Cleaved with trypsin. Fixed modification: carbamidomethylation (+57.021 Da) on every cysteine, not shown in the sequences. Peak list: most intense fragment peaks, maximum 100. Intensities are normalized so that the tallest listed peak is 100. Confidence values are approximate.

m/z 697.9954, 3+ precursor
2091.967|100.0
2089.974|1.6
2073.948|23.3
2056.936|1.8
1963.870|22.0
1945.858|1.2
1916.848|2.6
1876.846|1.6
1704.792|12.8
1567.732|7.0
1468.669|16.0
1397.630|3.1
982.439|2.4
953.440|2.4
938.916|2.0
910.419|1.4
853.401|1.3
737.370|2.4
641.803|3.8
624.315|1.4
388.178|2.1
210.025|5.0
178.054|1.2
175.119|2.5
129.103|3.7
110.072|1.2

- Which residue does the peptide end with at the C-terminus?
  Arginine, i.e. R.

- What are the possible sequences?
    KSGDHVADVTESEGYRGER | confident, 99%

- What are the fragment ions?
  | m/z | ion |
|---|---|
| 110.072 | immonium H |
| 175.119 | y1 |
| 388.178 | b4 |
| 624.315 | b6 |
| 641.803 | y11++ |
| 737.370 | y6 |
| 910.419 | y16++ |
| 938.916 | y17++ |
| 953.440 | y8 |
| 982.439 | y18++ |
| 1397.630 | y12 |
| 1468.669 | y13 |
| 1567.732 | y14 |
| 1704.792 | y15 |
| 1876.846 | y17 |
| 1945.858 | y18-H2O |
| 1963.870 | y18 |
| 2091.967 | parent |